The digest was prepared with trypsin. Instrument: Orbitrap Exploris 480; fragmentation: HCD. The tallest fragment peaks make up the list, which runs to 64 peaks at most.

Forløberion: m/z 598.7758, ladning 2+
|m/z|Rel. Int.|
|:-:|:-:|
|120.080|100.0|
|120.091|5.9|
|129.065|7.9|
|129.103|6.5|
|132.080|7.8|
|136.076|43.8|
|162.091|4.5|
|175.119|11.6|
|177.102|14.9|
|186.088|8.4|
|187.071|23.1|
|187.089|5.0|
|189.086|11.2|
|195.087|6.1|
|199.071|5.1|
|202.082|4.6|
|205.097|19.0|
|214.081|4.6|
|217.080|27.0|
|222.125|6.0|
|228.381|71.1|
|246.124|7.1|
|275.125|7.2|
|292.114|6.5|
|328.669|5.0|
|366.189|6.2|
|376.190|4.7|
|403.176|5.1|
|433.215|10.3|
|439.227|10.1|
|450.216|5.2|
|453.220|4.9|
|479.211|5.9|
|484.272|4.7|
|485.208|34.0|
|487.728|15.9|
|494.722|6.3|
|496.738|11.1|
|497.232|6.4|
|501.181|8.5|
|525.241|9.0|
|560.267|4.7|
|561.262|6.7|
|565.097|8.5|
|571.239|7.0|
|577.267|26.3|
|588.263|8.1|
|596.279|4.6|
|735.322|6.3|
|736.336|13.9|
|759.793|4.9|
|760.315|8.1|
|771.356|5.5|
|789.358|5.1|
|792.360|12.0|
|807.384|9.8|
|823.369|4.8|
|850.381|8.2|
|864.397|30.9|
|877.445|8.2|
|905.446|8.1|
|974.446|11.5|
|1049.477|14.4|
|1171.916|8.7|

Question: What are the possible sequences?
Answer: FGQGAHHGLSEG
Confidence: secure
Lower-ranked matches: none close

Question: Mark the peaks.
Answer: {"y3": 292.114, "y7": 736.336, "y8": 807.384, "y9": 864.397, "y11": 1049.477, "y11++": 525.241, "b2": 205.097, "b7": 735.322, "b8": 792.360, "b9": 905.446, "b9++": 453.220, "b10++": 496.738, "b11++": 561.262, "y2-H2O": 187.071, "y8-H2O": 789.358, "b2-H2O": 187.089, "b10-H2O": 974.446, "b10-H2O++": 487.728, "a2": 177.102, "a9": 877.445, "int GA": 129.065, "int GQ": 186.088, "int SE-CO": 189.086, "int HG": 195.087, "int SE-H2O": 199.071, "int SE": 217.080, "int HH": 275.125, "imm(F)": 120.080}

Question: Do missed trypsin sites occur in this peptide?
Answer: No.

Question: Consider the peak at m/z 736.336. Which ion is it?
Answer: The ion y7 gives the peak at m/z 736.336; it corresponds to the last 7 residues (HHGLSEG), charge 1+.

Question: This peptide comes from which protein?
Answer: Suprabasin (SBSN, Q6UWP8, Homo sapiens), residues 206 to 217.